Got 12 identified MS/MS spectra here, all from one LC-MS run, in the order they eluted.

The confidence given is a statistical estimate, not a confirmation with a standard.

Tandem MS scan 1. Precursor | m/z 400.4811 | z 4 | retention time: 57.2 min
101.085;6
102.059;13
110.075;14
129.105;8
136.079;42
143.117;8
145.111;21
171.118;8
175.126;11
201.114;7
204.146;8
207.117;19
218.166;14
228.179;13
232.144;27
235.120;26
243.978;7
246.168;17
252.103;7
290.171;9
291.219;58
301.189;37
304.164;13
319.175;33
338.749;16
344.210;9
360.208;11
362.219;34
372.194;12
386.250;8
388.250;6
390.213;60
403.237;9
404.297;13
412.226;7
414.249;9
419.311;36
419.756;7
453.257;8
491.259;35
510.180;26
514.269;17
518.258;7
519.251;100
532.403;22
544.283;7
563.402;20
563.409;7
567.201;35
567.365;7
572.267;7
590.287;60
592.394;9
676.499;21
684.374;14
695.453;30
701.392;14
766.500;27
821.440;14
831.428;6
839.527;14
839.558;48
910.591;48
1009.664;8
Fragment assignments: 291.219 -> y1+ +K(+144.10), 563.409 -> y2+ +K(+144.10), 676.499 -> y3+ +L, 338.749 -> y3++, 839.558 -> y4+ +Y, 910.591 -> y5+ +A, 1009.664 -> y6+ +V, 232.144 -> b1+ +(+144.10)-S, 319.175 -> b2+ +S, 390.213 -> b3+ +A, 519.251 -> b4+ +E, 590.287 -> b5+ +A, 372.194 -> b3-H2O+, 204.146 -> a1+, 362.219 -> a3+, 491.259 -> a4+, 136.079 -> imm Y, 145.111 -> whole tag
ID: (+144.10)-SSAEAVAYLK(+144.10)K(+144.10) - 90%
Mass error: -28.2 ppm
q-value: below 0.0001

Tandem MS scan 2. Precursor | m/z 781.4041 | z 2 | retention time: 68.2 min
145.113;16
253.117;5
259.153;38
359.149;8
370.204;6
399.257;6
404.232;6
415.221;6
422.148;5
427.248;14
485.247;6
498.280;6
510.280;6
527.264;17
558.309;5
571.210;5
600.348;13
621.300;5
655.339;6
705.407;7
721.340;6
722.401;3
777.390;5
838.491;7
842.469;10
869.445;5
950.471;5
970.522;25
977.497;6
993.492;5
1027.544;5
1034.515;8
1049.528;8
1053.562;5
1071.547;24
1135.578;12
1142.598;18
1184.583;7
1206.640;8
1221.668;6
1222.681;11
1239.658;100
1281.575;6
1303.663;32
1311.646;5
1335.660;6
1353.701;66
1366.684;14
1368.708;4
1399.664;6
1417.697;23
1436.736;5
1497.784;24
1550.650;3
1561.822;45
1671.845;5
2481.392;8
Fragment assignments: 404.232 -> y4+, 977.497 -> y9+, 1034.515 -> y10+ +G, 1135.578 -> y11+ +T, 1303.663 -> y13+ +PA, 259.153 -> b1+ +(+144.10)-N, 427.248 -> b3+ +PA, 600.348 -> y6-CH4SO+, 842.469 -> y8-CH4SO+, 510.280 -> b4-H2O+, 1561.822 -> precursor+
ID: (+144.10)-NPATGAEIM(+15.99)IAASR - 90%
Mass error: -7.4 ppm
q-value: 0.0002

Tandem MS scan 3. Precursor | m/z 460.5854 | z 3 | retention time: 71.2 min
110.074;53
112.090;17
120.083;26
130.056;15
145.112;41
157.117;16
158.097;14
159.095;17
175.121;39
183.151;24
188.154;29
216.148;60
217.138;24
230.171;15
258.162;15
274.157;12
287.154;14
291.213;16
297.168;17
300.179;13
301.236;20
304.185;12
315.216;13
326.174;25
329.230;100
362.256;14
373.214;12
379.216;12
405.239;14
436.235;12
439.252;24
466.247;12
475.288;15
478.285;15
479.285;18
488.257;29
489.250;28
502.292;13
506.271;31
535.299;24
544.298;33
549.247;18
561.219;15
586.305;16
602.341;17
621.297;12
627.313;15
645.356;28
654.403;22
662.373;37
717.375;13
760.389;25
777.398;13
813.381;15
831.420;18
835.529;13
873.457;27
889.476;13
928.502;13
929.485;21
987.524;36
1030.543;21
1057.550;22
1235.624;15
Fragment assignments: 175.121 -> y1+ +R, 478.285 -> y3+ +FR, 216.148 -> b1+ +(+144.10)-A, 329.230 -> b2+ +I, 654.403 -> b5+ +PLD, 188.154 -> a1+, 301.236 -> a2+, 326.174 -> int. PLD, 120.083 -> imm F, 145.112 -> whole tag
ID: (+144.10)-AIPLDTM(+15.99)FRR - 95%
Mass error: -12.2 ppm
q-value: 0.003

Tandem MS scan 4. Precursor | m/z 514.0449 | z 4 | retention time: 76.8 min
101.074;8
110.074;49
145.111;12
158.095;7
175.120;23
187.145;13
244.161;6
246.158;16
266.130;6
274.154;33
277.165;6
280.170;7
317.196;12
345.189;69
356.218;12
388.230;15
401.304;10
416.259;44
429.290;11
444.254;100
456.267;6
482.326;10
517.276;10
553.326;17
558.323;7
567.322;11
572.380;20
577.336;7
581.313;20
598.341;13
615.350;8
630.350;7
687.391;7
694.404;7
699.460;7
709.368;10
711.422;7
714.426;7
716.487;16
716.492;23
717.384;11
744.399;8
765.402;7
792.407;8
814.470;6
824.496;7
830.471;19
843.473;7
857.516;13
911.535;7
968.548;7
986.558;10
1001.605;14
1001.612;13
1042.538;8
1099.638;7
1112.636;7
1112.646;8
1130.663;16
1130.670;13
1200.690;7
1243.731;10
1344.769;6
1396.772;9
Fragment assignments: 175.120 -> y1+ +R, 716.492 -> y5+, 416.259 -> y6++ +D, 1001.612 -> y8+ +GL, 1130.663 -> y9+ +E, 1243.731 -> y10+ +I, 1344.769 -> y11+ +T, 274.154 -> b1+ +(+144.10)-E, 345.189 -> b2+ +A, 444.254 -> b3+ +V, 581.313 -> b4+ +H, 709.368 -> b5+ +Q, 158.095 -> y1-NH3+, 699.460 -> y5-NH3+, 814.470 -> y6-NH3+, 1112.646 -> y9-H2O+, 792.407 -> b6-H2O+, 246.158 -> a1+, 317.196 -> a2+, 388.230 -> int. DK(+144.10), 429.290 -> int. K(+144.10)GV, 110.074 -> imm H
ID: (+144.10)-EAVHQTIEGLDK(+144.10)GVLR - 99%
Mass error: -3.2 ppm
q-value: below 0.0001

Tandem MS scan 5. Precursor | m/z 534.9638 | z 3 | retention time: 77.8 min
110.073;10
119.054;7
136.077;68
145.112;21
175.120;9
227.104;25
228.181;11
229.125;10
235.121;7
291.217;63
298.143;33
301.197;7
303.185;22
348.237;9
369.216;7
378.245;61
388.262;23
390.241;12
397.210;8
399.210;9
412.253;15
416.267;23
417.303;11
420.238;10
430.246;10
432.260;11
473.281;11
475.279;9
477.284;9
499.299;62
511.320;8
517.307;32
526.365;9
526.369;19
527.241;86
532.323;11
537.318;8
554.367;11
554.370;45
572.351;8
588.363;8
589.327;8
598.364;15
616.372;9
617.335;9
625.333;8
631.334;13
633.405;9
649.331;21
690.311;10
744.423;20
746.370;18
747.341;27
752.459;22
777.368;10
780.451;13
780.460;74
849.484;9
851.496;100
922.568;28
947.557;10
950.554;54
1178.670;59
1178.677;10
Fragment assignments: 291.217 -> y1+ +K(+144.10), 477.284 -> y3+ +GE, 649.331 -> y5+ +DG, 746.370 -> y6+ +P, 416.267 -> b3+ +(+144.10)-GTL, 517.307 -> b4+ +T, 616.372 -> b5+ +V, 744.423 -> b6+ +Q, 499.299 -> b4-H2O+, 598.364 -> b5-H2O+, 388.262 -> a3+
ID: (+144.10)-GTLTVQLPDGGEK(+144.10) - 99%
Mass error: -10.7 ppm
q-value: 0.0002

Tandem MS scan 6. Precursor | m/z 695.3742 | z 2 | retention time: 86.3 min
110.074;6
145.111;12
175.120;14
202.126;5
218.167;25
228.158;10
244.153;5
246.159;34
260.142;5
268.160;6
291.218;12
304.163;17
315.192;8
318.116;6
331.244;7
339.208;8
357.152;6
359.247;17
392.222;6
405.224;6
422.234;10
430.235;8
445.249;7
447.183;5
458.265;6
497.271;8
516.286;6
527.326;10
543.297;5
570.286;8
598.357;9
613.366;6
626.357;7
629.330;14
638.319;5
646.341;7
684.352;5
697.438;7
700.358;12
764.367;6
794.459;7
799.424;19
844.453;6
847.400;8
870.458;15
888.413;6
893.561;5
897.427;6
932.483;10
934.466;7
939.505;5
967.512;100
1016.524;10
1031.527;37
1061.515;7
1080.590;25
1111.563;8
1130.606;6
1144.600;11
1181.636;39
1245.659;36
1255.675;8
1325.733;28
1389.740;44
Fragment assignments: 175.120 -> y1+ +R, 304.163 -> y2+ +E, 764.367 -> y6+, 934.466 -> y8+ +AV, 1031.527 -> y9+ +P, 1144.600 -> y10+ +L, 246.159 -> b1+ +(+144.10)-T, 359.247 -> b2+ +L, 527.326 -> b4+ +PA, 697.438 -> b6+ +VA, 629.330 -> y5-CH4SO+, 893.561 -> b8-CH4SO+, 218.167 -> a1+, 331.244 -> a2+, 145.111 -> whole tag
ID: (+144.10)-TLPAVAM(+15.99)LEER - 99%
Mass error: -8.4 ppm
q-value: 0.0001

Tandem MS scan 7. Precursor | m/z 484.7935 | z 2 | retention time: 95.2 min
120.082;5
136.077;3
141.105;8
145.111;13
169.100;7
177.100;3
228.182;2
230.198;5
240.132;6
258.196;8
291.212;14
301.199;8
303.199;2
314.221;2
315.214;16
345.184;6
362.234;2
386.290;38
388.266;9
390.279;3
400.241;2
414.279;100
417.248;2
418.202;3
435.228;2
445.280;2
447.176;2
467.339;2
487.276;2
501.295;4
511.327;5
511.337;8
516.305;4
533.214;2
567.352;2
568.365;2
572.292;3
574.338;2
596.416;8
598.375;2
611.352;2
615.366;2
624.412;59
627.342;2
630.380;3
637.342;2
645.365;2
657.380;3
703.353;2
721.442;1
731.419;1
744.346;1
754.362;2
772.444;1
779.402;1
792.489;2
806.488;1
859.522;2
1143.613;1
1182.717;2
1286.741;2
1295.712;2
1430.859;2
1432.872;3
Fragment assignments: 345.184 -> y4+, 258.196 -> b1+ +(+144.10)-L, 315.214 -> b2+ +G, 414.279 -> b3+ +V, 511.337 -> b4+ +P, 624.412 -> b5+ +L, 230.198 -> a1+, 386.290 -> a3+
ID: (+144.10)-LGVPLPAAS - 95%
Mass error: -10.3 ppm
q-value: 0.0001

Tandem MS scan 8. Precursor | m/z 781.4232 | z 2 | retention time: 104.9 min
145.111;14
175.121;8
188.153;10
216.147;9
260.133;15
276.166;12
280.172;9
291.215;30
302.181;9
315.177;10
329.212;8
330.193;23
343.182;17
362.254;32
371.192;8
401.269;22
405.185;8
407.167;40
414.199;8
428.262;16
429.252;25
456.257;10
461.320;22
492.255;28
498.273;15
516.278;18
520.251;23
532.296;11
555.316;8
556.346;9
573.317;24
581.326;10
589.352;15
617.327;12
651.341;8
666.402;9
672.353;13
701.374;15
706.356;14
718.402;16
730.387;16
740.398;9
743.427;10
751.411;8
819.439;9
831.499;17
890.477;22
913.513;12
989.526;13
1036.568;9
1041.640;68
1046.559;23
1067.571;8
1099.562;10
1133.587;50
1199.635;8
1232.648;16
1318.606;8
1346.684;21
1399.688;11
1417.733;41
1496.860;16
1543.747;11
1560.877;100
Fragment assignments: 175.121 -> y1+ +R, 276.166 -> y2+ +T, 706.356 -> y6+, 819.439 -> y7+ +L, 890.477 -> y8+ +A, 989.526 -> y9+ +V, 1046.559 -> y10+ +G, 1133.587 -> y11+ +S, 1232.648 -> y12+ +V, 1346.684 -> y13+ +N, 216.147 -> b1+ +(+144.10)-A, 330.193 -> b2+ +N, 429.252 -> b3+ +V, 573.317 -> b5+ +SG, 743.427 -> b7+ +VA, 913.513 -> b9+ +LG, 498.273 -> b4-H2O+, 188.153 -> a1+, 401.269 -> a3+
ID: (+144.10)-ANVSGVALGMIETR - 99%
Mass error: -6.2 ppm
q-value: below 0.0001

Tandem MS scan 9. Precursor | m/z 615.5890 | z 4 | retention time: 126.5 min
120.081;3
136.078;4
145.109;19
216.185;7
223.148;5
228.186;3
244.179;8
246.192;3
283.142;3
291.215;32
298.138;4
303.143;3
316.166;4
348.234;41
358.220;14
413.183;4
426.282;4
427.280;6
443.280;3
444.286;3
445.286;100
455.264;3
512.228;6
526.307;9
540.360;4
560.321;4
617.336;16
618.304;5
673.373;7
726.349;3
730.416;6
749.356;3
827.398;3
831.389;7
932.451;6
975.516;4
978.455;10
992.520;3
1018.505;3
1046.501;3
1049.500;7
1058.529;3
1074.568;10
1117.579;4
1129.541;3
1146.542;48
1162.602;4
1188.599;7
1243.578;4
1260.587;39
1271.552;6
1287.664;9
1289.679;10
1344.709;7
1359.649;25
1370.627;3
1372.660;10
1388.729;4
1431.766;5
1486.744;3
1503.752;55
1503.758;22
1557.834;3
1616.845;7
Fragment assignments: 291.215 -> y1+ +K(+144.10), 348.234 -> y2+ +G, 445.286 -> y3+ +P, 223.148 -> y3++, 560.321 -> y4+ +D, 617.336 -> y5+ +G, 730.416 -> y6+ +I, 244.179 -> b1+ +(+144.10)-V, 358.220 -> b2+ +N, 455.264 -> b3+ +P, 526.307 -> b4+ +A, 673.373 -> b5+ +F, 992.520 -> b7+ +YR, 1289.679 -> b10+ +PAE, 1388.729 -> b11+ +V, 1503.758 -> b12+ +D, 1616.845 -> b13+ +I, 975.516 -> b7-NH3+, 1486.744 -> b12-NH3+, 216.185 -> a1+, 427.280 -> a3+, 298.138 -> int. PAE, 316.166 -> int. PAF, 120.081 -> imm F, 136.078 -> imm Y, 145.109 -> whole tag
ID: (+144.10)-VNPAFYRPAEVDILIGDPGK(+144.10) - 99%
Mass error: -7.9 ppm
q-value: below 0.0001

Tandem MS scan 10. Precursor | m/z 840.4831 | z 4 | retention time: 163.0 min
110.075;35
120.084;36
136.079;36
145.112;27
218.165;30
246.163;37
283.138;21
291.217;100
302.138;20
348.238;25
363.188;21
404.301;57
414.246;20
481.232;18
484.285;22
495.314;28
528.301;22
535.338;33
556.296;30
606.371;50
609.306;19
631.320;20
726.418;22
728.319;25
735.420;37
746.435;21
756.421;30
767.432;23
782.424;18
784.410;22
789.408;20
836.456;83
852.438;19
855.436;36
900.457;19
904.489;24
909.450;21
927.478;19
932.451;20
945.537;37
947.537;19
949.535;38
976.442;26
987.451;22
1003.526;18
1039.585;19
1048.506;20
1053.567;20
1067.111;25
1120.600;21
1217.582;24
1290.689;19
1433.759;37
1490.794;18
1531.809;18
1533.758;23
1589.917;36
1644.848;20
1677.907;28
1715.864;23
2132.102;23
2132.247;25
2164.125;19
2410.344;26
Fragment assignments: 291.217 -> y1+ +K(+144.10), 404.301 -> y2+ +L, 535.338 -> y3+ +M, 606.371 -> y4+ +A, 735.420 -> y5+ +E, 836.456 -> y6+ +T, 949.535 -> y7+ +I, 414.246 -> b3+ +(+144.10)-TPA, 2410.344 -> b20+, 218.165 -> a1+, 283.138 -> int. PAN, 120.084 -> imm F
ID: (+144.10)-TPANITAIRPLK(+144.10)DGVIADFQITEAMLK(+144.10) - 90%
Mass error: -0.8 ppm
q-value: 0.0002

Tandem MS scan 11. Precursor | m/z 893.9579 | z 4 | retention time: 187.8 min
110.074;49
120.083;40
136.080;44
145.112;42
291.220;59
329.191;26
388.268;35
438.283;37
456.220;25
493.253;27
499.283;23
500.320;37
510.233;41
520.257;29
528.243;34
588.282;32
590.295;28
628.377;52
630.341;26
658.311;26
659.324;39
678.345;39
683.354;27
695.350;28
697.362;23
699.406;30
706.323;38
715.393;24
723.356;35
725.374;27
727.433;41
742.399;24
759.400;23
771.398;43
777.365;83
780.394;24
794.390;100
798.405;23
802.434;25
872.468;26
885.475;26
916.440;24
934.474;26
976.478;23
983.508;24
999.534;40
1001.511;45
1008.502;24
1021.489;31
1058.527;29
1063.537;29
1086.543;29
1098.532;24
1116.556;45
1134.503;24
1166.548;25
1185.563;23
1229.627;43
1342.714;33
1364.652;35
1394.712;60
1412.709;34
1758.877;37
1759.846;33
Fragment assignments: 630.341 -> y5+, 759.400 -> y6+ +E, 872.468 -> y7+ +I, 1001.511 -> y8+ +E, 1116.556 -> y9+ +D, 1229.627 -> y10+ +L, 1342.714 -> y11+ +I, 916.440 -> y22+++, 500.320 -> b3+ +(+144.10)-LLE, 628.377 -> b5+ +AG, 727.433 -> b6+ +V, 499.283 -> y4-NH3+, 983.508 -> y8-H2O+, 1098.532 -> y9-H2O+, 110.074 -> imm H, 120.083 -> imm F
ID: (+144.10)-LLEAGVVSEDEFHAMDK(+144.10)AILDEIENEIVR - 90%
Mass error: -8.3 ppm
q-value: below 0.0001

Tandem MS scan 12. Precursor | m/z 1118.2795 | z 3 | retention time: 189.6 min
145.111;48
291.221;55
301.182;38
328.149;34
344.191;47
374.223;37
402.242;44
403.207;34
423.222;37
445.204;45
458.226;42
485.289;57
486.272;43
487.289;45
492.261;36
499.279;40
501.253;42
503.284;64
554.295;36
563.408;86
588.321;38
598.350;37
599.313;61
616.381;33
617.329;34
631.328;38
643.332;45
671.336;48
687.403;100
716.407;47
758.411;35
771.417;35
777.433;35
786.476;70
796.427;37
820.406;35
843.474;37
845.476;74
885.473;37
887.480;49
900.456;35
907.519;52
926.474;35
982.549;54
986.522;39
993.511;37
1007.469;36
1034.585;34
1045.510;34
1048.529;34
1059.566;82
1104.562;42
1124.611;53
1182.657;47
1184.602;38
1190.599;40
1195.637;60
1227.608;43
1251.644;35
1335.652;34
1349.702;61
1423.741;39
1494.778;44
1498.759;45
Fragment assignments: 796.427 -> y5+, 1423.741 -> y11+, 1494.778 -> y12+ +A, 402.242 -> b3+ +(+144.10)-GTV, 503.284 -> b4+ +T, 616.381 -> b5+ +L, 687.403 -> b6+ +A, 786.476 -> b7+ +V, 1059.566 -> b10+ +TGD, 1190.599 -> b11+ +M, 598.350 -> b5-H2O+
ID: (+144.10)-GTVTLAVTGDMVLLPVFAASQVLEK(+144.10)EGYR - 90%
Mass error: -5.6 ppm
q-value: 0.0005

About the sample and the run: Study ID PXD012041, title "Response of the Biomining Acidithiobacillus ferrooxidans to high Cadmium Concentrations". The sample material stems from Acidithiobacillus ferrooxidans ATCC 53993. Conditions of this sample: strain: ATCC 53993; material: cells; itraq mix: control (114), adapted to 100 mM CdSO4 (115), 60 min shock in 75 mM CdSO4 (116). Proteins were subjected to digestion with trypsin. The data come from TripleTOF 5600.